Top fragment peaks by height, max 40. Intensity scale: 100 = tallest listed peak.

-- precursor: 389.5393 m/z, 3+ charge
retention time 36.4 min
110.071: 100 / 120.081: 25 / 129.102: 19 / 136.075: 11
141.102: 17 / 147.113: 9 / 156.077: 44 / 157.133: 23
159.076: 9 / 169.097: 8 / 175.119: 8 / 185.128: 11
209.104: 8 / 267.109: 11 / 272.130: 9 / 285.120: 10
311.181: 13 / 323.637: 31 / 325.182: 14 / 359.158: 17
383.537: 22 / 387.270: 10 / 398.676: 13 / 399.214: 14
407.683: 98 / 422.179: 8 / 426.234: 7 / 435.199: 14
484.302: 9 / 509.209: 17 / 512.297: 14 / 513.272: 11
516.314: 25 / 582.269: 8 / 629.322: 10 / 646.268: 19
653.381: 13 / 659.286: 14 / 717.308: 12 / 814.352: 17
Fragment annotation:
  175.119 y1
  383.537 precursor-H2O+++
  110.071 imm(H)
  136.075 imm(Y)
Interpretation: EYAHAVAHIR - tentative
Measured neutral mass: 1165.596 Da
Probably mixed in: LASATNAIPAHSHEH, 4+, precursor 389.70. Ions: y1 156.077, b2 185.128, y2 285.120, y3 422.179, y4 509.209, b7 629.322, y5 646.268, y6 717.308

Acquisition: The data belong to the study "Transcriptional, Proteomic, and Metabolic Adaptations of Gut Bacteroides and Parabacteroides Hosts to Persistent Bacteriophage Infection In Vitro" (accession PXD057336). Proteolysis was carried out with trypsin. Tandem mass spectra were obtained on Orbitrap Exploris 480 by means of HCD fragmentation.